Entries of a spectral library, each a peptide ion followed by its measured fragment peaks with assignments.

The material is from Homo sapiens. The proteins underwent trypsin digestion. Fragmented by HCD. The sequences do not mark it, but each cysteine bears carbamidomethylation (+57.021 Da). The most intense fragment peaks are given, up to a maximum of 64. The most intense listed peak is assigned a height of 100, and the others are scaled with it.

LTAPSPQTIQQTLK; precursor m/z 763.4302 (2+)
1311.731/9 y12
1240.688/47 y11
1153.620/6
1143.634/27 y10
1056.604/78 y9
1055.429/10
1054.430/7
959.552/13 y8
942.519/7 y8-NH3
895.946/6
831.493/44 y7
797.413/5
746.352/8
745.363/8
730.444/18 y6
719.353/6
672.367/6
656.368/8 y12++
620.848/18 y11++
617.361/22 y5
600.335/8 y5-NH3
572.324/9 y10++
563.317/5 y10-H2O++
549.281/99
539.265/14
532.253/5
528.805/100 y9++
520.292/15 y9-NH3++
519.799/17 y9-H2O++
489.301/11 y4
470.206/28
442.211/8
440.248/6 int PQTI
419.171/12
413.185/26
410.201/5 int PSPQ
408.224/20
365.163/5
361.244/8 y3
356.164/10
351.202/12
327.166/10 int PQT
318.122/15
306.159/10
300.135/5
294.181/15
272.139/6
268.165/27 b3-H2O
260.196/5 y2
256.129/8 int APS
246.091/6
226.118/20 int PQ
215.139/11 b2
198.123/6 int PQ-CO
197.128/65 b2-H2O
187.144/13 a2
185.092/18 int PS
175.119/15
169.097/6 int AP
157.096/14 int PS-CO
147.113/16 y1
130.085/6 y1-NH3
129.101/17 y1-H2O
120.080/6
Reliability: 0.99